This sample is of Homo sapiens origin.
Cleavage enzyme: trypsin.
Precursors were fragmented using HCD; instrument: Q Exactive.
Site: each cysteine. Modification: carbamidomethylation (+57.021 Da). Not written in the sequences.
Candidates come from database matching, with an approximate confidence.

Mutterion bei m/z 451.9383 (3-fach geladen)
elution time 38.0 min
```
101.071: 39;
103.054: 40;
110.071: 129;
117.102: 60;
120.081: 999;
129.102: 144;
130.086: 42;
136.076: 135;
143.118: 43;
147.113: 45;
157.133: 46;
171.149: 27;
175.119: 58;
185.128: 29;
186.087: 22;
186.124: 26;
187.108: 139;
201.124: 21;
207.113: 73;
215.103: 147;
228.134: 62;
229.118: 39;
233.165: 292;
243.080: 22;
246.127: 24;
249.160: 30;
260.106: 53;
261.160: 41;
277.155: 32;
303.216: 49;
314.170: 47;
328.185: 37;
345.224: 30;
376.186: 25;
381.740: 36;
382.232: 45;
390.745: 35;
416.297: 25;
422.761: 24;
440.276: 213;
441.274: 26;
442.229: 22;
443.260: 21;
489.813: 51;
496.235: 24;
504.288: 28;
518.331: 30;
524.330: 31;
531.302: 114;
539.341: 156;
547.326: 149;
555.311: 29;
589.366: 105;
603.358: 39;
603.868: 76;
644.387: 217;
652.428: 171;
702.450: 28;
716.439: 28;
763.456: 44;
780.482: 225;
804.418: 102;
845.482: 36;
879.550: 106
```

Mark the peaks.
147.113 = y1 | 303.216 = y2 | 440.276 = y3 | 539.341 = y4 | 652.428 = y5 | 780.482 = y6 | 390.745 = y6(2+) | 879.550 = y7 | 489.813 = y8(2+) | 547.326 = y9(2+) | 603.868 = y10(2+) | 261.160 = b2 | 376.186 = b3 | 129.102 = y1-H2O | 130.086 = y1-NH3 | 763.456 = y6-NH3 | 382.232 = y6-NH3(2+) | 233.165 = a2 | 187.108 = int. DV-CO | 201.124 = int. LD-CO | 215.103 = int. DV | 228.134 = int. VQ | 229.118 = int. LD | 314.170 = int. DVV | 328.185 = int. LDV | 442.229 = int. DVVQ | 101.071 = Imm-Q | 110.071 = Imm-H | 120.081 = Imm-F

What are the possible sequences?
1. FLDVVQLVHRK	99%
Probable co-eluting peptide: SFLYEIVSNKR, 3+, precursor 452.58. Ions: 175.119 = y1 | 504.288 = y4 | 603.358 = y5 | 716.439 = y6 | 845.482 = y7